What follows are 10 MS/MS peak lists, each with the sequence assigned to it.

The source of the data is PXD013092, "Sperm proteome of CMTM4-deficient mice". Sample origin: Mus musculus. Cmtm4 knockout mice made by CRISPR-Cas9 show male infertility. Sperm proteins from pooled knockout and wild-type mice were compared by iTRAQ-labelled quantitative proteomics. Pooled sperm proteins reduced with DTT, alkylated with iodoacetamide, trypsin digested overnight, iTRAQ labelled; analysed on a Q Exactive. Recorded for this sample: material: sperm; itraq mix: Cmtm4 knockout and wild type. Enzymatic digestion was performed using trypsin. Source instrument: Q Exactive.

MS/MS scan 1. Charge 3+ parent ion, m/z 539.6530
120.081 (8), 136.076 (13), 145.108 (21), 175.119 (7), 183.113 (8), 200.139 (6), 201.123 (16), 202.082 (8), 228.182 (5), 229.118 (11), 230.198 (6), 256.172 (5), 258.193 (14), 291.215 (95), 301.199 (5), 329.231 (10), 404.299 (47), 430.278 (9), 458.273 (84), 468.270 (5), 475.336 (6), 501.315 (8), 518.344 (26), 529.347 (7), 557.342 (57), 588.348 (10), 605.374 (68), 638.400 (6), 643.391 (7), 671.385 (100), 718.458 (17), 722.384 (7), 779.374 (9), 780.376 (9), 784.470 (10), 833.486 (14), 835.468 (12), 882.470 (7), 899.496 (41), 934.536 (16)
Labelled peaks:
291.215,y1
404.299,y2
518.344,y3
605.374,y4
718.458,y5
833.486,y6
258.193,b1
329.231,b2
458.273,b3
557.342,b4
671.385,b5
784.470,b6
899.496,b7
501.315,y3-NH3
588.348,y4-NH3
882.470,b7-NH3
230.198,a1
430.278,a3
529.347,a4
643.391,a5
183.113,internal IS-H2O
201.123,internal IS
202.082,internal SN
229.118,internal EV
145.108,intact tag
Peptide call: [iTRAQ4plex]-LAEVNIDISNIK[iTRAQ4plex]
Est. probability: 0.99
Not ruled out: nothing close
Molecular formula: C66[13C]6H125N17[15N]2O22; Error: -1.0 ppm; Bonds covered: 11 of 11

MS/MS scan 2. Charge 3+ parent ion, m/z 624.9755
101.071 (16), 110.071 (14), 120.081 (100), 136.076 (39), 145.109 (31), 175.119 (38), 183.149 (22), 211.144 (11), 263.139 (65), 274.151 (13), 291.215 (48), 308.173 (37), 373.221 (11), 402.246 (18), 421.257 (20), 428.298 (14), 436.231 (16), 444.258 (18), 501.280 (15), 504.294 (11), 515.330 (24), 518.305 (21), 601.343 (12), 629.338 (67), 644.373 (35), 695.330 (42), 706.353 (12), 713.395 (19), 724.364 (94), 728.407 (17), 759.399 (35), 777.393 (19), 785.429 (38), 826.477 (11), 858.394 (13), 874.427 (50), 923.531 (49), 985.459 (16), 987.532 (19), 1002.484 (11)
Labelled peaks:
175.119,y1
402.246,y3
515.330,y4
644.373,y5
759.399,y6
874.427,y7
1002.484,y8
308.173,b1
421.257,b2
724.364,b5
985.459,y8-NH3
504.294,b3-H2O
706.353,b5-H2O
101.071,Q immonium
120.081,F immonium
136.076,Y immonium
145.109,intact tag
Peptide call: [iTRAQ4plex]-YITSDFQDDELNIR
Est. probability: 0.99
Not ruled out: nothing close
Molecular formula: C79[13C]3H125N20[15N]O29; Error: +1.3 ppm; Bonds covered: 10 of 13

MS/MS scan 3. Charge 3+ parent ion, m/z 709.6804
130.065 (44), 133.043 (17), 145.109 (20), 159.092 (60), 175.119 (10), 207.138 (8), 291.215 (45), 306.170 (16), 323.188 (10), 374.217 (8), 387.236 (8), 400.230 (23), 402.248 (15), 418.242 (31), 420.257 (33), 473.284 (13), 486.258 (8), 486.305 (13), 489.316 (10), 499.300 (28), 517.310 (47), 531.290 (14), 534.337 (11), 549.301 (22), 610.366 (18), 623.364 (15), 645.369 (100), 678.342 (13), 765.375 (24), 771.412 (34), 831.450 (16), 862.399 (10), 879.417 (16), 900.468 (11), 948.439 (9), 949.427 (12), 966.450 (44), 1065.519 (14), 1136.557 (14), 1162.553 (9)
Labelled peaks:
291.215,y1
420.257,y2
549.301,y3
678.342,y4
765.375,y5
879.417,y6
966.450,y7
1065.519,y8
1136.557,y9
418.242,b3
517.310,b4
645.369,b5
831.450,b6
402.248,y2-H2O
531.290,y3-H2O
862.399,y6-NH3
948.439,y7-H2O
949.427,y7-NH3
400.230,b3-H2O
499.300,b4-H2O
489.316,a4
133.043,C(cam) immonium
159.092,W immonium
145.109,intact tag
Peptide call: [iTRAQ4plex]-ATTVQWC[Carbamidomethyl]AVSNSEEEK[iTRAQ4plex]
Est. probability: 0.99
Not ruled out: nothing close
Molecular formula: C84[13C]6H143N23[15N]2O32S; Error: +0.0 ppm; Bonds covered: 13 of 15

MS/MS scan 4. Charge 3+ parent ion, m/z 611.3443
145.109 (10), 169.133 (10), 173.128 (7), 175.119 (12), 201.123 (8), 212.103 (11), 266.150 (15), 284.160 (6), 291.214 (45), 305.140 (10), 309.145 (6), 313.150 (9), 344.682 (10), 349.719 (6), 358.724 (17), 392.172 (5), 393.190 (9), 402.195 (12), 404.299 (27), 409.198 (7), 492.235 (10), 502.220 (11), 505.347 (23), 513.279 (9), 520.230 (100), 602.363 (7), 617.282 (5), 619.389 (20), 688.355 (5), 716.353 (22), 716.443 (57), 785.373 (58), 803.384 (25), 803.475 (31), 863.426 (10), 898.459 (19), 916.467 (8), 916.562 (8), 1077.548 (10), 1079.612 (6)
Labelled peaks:
291.214,y1
404.299,y2
505.347,y3
619.389,y4
716.443,y5
358.724,y5++
803.475,y6
916.562,y7
305.140,b1
392.172,b2
520.230,b3
617.282,b4
716.353,b5
803.384,b6
916.467,b7
602.363,y4-NH3
349.719,y5-H2O++
502.220,b3-H2O
785.373,b6-H2O
898.459,b7-H2O
492.235,a3
688.355,a5
173.128,internal SI-CO
201.123,internal SI
212.103,internal PN
266.150,internal PVS-H2O
284.160,internal PVS
313.150,internal SQP
145.109,intact tag
Peptide call: [iTRAQ4plex]-C[Carbamidomethyl]SQPVSILSPNTLK[iTRAQ4plex]
Est. probability: 0.99
Not ruled out: nothing close
Molecular formula: C74[13C]6H138N20[15N]2O24S; Error: -0.3 ppm; Bonds covered: 13 of 13

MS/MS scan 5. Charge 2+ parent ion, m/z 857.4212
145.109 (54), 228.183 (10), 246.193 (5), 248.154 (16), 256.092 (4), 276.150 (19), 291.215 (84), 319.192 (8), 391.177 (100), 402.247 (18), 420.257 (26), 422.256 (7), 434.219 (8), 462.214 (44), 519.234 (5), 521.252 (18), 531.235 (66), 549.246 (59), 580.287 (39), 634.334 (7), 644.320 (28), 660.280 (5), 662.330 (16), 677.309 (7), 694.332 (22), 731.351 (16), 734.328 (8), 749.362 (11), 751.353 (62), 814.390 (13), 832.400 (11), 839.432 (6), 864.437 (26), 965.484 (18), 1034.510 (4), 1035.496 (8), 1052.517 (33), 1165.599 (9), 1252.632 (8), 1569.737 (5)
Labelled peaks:
291.215,y1
420.257,y2
580.287,y3
694.332,y4
751.353,y5
864.437,y6
965.484,y7
1052.517,y8
1165.599,y9
1252.632,y10
276.150,b1
391.177,b2
462.214,b3
549.246,b4
662.330,b5
749.362,b6
402.247,y2-H2O
677.309,y4-NH3
734.328,y5-NH3
1034.510,y8-H2O
1035.496,y8-NH3
531.235,b4-H2O
644.320,b5-H2O
731.351,b6-H2O
832.400,b7-H2O
248.154,a1
434.219,a3
521.252,a4
634.334,a5
145.109,intact tag
Peptide call: [iTRAQ4plex]-MDASLSTLGNC[Carbamidomethyl]EK[iTRAQ4plex]
Est. probability: 0.99
Not ruled out: nothing close
Molecular formula: C64[13C]6H120N18[15N]2O25S2; Error: -2.2 ppm; Bonds covered: 12 of 12

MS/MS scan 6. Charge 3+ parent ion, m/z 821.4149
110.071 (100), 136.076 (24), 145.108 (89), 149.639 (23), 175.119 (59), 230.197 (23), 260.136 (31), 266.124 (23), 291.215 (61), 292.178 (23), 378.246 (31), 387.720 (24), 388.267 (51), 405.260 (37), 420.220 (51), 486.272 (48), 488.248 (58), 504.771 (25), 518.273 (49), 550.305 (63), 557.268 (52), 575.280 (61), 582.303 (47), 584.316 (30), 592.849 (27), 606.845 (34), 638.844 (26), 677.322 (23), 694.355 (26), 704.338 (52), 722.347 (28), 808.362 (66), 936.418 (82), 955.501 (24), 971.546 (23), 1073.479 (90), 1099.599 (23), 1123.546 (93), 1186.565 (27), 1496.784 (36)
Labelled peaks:
175.119,y1
420.220,y4
677.322,y6
808.362,y7
936.418,y8
1073.479,y9
1186.565,y10
518.273,b6++
582.303,b7++
638.844,b8++
584.316,b4-CH4SO
971.546,b6-CH4SO
1099.599,b7-CH4SO
230.197,a1
110.071,H immonium
145.108,intact tag
Peptide call: [iTRAQ4plex]-IM[Oxidation]QDK[iTRAQ4plex]DQLIHQMQEGTSR
Est. probability: 0.99
Not ruled out: nothing close
Molecular formula: C96[13C]6H172N30[15N]2O34S2; Error: -2.8 ppm; Bonds covered: 9 of 17

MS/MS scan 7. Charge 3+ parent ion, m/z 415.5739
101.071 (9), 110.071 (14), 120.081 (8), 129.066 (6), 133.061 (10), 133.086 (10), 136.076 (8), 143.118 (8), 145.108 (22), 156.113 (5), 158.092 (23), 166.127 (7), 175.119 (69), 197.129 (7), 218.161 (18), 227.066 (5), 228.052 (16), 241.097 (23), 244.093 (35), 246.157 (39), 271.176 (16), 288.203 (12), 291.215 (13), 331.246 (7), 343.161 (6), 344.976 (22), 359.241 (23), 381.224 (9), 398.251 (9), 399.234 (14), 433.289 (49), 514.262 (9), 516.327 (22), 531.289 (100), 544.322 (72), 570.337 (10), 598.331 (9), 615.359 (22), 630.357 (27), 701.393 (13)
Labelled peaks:
175.119,y1
288.203,y2
531.289,y4
630.357,y5
701.393,y6
246.157,b1
359.241,b2
544.322,b4
615.359,b5
158.092,y1-NH3
271.176,y2-NH3
399.234,y3-NH3
514.262,y4-NH3
398.251,b3-H2O
598.331,b5-NH3
218.161,a1
331.246,a2
516.327,a4
244.093,internal DQ
343.161,internal VDQ
101.071,Q immonium
145.108,intact tag
Peptide call: [iTRAQ4plex]-TIGQAVDQIR
Est. probability: 0.99
Not ruled out: nothing close
Molecular formula: C50[13C]3H93N16[15N]O17; Error: -0.6 ppm; Bonds covered: 7 of 9

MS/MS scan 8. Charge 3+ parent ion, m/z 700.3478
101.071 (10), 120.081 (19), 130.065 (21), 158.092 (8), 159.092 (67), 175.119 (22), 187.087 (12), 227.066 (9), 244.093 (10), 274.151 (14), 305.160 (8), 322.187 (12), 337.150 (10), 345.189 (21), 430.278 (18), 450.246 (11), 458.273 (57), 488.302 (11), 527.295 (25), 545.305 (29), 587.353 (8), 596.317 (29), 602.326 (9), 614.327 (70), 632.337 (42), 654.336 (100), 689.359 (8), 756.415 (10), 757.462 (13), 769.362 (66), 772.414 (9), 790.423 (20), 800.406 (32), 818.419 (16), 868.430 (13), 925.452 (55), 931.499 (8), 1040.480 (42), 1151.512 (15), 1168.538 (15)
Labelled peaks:
175.119,y1
322.187,y2
450.246,y3
654.336,y5
769.362,y6
868.430,y7
925.452,y8
1040.480,y9
1168.538,y10
274.151,b1
345.189,b2
458.273,b3
545.305,b4
632.337,b5
818.419,b6
931.499,b7
158.092,y1-NH3
305.160,y2-NH3
1151.512,y10-NH3
527.295,b4-H2O
614.327,b5-H2O
800.406,b6-H2O
430.278,a3
790.423,a6
244.093,internal QD
101.071,Q immonium
120.081,F immonium
159.092,W immonium
Peptide call: [iTRAQ4plex]-EALSSWLQDGVDGFQFR
Est. probability: 0.99
Not ruled out: nothing close
Molecular formula: C92[13C]3H139N24[15N]O29; Error: -1.2 ppm; Bonds covered: 15 of 16

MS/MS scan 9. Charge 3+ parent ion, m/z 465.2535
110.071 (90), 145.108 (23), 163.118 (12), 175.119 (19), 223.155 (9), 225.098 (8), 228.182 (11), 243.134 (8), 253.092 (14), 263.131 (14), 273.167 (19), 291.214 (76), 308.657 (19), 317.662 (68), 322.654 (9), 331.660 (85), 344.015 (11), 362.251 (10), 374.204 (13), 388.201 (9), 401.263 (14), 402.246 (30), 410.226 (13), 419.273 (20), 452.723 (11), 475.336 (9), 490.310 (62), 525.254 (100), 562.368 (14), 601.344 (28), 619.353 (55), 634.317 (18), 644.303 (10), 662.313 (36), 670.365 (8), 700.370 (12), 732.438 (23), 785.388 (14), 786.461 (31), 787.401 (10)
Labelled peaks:
291.214,y1
419.273,y2
490.310,y3
619.353,y4
732.438,y5
273.167,b1
410.226,b2
525.254,b3
263.131,b3++
662.313,b4
331.660,b4++
388.201,b5++
452.723,b6++
401.263,y2-H2O
402.246,y2-NH3
601.344,y4-H2O
644.303,b4-H2O
322.654,b4-H2O++
634.317,a4
225.098,internal HD-CO
243.134,internal LE
253.092,internal HD
110.071,H immonium
145.108,intact tag
Peptide call: [iTRAQ4plex]-QHDHLEAQK[iTRAQ4plex]
Est. probability: 0.99
Not ruled out: nothing close
Molecular formula: C54[13C]6H96N18[15N]2O18; Error: +2.4 ppm; Bonds covered: 8 of 8

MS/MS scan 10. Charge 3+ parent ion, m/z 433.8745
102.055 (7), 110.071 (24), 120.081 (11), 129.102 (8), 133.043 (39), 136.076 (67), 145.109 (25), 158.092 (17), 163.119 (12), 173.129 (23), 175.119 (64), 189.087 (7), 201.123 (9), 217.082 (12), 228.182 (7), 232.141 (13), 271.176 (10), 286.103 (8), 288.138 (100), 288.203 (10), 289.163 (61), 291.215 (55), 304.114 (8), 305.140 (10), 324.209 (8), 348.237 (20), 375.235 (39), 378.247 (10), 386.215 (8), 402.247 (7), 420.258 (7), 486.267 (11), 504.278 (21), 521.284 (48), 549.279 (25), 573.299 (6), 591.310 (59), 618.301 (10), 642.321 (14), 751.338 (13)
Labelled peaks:
175.119,y1
288.203,y2
375.235,y3
504.278,y4
591.310,y5
751.338,y6
232.141,b1
289.163,b2
386.215,b3
549.279,b4
158.092,y1-NH3
271.176,y2-NH3
486.267,y4-H2O
573.299,y5-H2O
521.284,a4
173.129,internal SI-CO
189.087,internal SE-CO
201.123,internal SI
217.082,internal SE
286.103,internal SES-H2O
304.114,internal SES
102.055,E immonium
133.043,C(cam) immonium
136.076,Y immonium
145.109,intact tag
Peptide call: [iTRAQ4plex]-SGPYC[Carbamidomethyl]SESIR
Est. probability: 0.99
Not ruled out: nothing close
Molecular formula: C51[13C]3H86N15[15N]O19S; Error: -2.3 ppm; Bonds covered: 9 of 9